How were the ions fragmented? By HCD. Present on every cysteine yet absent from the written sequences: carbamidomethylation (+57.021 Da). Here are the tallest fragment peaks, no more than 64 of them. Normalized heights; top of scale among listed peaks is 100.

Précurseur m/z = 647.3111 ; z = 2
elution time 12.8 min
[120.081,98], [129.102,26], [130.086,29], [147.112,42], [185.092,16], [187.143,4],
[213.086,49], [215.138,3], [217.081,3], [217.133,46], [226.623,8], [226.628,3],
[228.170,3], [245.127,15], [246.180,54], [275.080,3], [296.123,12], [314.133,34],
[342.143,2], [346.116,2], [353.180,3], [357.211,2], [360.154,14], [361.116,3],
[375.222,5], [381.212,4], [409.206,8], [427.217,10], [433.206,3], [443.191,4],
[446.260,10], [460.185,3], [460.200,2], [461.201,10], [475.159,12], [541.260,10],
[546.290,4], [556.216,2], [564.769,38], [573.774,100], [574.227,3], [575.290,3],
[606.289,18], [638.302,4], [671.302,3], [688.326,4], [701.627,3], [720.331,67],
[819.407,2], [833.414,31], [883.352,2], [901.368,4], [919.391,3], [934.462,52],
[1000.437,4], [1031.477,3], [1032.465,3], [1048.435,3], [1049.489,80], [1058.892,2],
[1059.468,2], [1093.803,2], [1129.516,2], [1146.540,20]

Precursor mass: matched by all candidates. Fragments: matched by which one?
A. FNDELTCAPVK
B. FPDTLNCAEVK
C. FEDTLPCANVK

(B)

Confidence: confident
Fragment ions: 147.112 y1 | 246.180 y2 | 375.222 y3 | 446.260 y4 | 606.289 y5 | 720.331 y6 | 833.414 y7 | 934.462 y8 | 1049.489 y9 | 1146.540 y10 | 573.774 y10²⁺ | 245.127 b2 | 360.154 b3 | 461.201 b4 | 688.326 b6 | 919.391 b8 | 1048.435 b9 | 129.102 y1-H2O | 130.086 y1-NH3 | 228.170 y2-H2O | 357.211 y3-H2O | 1031.477 y9-H2O | 1032.465 y9-NH3 | 564.769 y10-H2O²⁺ | 342.143 b3-H2O | 443.191 b4-H2O | 671.302 b6-NH3 | 217.133 a2 | 433.206 a4 | 638.302 precursor-H2O²⁺ | 185.092 internal-PD-CO | 187.143 internal-TL-CO | 213.086 internal-PD | 215.138 internal-TL | 217.081 internal-DT | 275.080 internal-NC | 296.123 internal-PDT-H2O | 314.133 internal-PDT | 346.116 internal-NCA | 361.116 internal-CAE | 427.217 internal-PDTL | 460.185 internal-CAEV | 475.159 internal-NCAE | 541.260 internal-PDTLN | 120.081 imm F